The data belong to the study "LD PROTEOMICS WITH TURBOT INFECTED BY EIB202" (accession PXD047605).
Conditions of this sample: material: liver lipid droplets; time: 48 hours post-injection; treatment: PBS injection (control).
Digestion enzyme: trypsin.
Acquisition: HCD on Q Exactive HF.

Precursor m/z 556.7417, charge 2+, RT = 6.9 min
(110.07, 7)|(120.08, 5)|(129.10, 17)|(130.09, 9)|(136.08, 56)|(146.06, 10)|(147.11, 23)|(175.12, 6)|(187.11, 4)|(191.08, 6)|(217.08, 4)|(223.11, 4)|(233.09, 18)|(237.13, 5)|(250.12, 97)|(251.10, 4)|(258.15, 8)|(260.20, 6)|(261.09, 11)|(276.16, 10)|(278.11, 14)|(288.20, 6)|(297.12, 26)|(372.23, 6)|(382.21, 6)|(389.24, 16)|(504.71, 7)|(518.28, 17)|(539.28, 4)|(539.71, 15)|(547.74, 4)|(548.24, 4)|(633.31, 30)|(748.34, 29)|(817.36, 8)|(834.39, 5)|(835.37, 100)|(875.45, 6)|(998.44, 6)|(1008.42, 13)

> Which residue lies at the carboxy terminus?
It is lysine (K).

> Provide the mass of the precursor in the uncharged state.
Using (m/z − 1.00728) × 2, the mass is 1111.469 Da.

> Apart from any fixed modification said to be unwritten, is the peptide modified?
Yes, it has deamidation on N5.

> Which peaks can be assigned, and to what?
147.11  y1 +K
276.16  y2 +E
389.24  y3 +L
518.28  y4 +E
633.31  y5 +N(deam)
748.34  y6 +D
835.37  y7 +S
998.44  y8 +Y
278.11  b2 +NY
129.10  y1-H2O
130.09  y1-NH3
258.15  y2-H2O
817.36  y7-H2O
261.09  b2-NH3
250.12  a2
547.74  precursor-H2O++
223.11  int(YS-CO)
233.09  int(YS-H2O)
251.10  int(YS)
136.08  imm. Y
548.24  precursor-H2O++ isotope

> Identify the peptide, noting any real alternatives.
NYSDN(deam)ELEK
Probability: 99%

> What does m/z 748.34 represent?
The peak at m/z 748.34 is y6: the last 6 residues (DNELEK), charge 1+.

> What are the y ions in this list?
y1, y2, y3, y4, y5, y6, y7 and y8.

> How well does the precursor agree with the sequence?
Against the calculated m/z of 556.7408, the error is +1.7 ppm.